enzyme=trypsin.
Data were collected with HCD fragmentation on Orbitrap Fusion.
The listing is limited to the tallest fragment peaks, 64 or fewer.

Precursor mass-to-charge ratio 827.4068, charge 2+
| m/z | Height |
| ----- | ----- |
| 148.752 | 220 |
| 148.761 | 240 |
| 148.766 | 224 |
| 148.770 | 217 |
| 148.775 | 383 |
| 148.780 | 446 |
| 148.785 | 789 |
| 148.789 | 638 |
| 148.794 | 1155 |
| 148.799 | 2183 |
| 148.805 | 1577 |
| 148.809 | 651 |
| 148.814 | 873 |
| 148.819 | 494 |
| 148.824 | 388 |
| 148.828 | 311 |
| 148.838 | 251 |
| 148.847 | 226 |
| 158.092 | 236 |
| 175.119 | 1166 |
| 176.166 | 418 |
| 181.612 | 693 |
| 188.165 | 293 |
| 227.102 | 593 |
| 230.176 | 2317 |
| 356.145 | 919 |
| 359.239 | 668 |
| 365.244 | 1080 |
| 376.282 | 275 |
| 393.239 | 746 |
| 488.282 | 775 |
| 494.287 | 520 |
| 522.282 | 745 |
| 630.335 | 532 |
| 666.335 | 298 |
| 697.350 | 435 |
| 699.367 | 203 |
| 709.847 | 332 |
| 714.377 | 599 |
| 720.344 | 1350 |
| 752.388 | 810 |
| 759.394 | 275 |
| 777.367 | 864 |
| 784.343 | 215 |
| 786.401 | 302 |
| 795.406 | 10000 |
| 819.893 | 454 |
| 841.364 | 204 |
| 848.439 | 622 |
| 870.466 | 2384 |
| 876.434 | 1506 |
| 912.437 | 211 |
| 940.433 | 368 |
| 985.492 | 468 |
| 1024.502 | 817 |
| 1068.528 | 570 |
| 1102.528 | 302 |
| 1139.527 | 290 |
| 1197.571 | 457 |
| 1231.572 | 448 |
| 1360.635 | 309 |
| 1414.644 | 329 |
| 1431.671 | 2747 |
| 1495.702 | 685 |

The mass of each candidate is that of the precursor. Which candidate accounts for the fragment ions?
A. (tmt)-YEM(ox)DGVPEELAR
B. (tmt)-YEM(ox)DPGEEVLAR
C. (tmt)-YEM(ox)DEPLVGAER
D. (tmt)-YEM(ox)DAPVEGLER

A: (tmt)-YEM(ox)DGVPEELAR. The counts of b and y ions that match are 9 for A, 7 for B, 6 for C and 6 for D.

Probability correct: 99%
Peak assignments:
y1-NH3: 158.092
y1: 175.119
PEE internal: 356.145
y3: 359.239
y4: 488.282
y6-NH3: 697.350
y6: 714.377
b4-CH4SO: 720.344
b4: 784.343
prec-CH4SO 2+: 795.406
b5: 841.364
y8: 870.466
b6-CH4SO: 876.434
a6: 912.437
b6: 940.433
y9: 985.492
y10-CH4SO: 1068.528
b8-CH4SO: 1102.528
y11-CH4SO: 1197.571
b9-CH4SO: 1231.572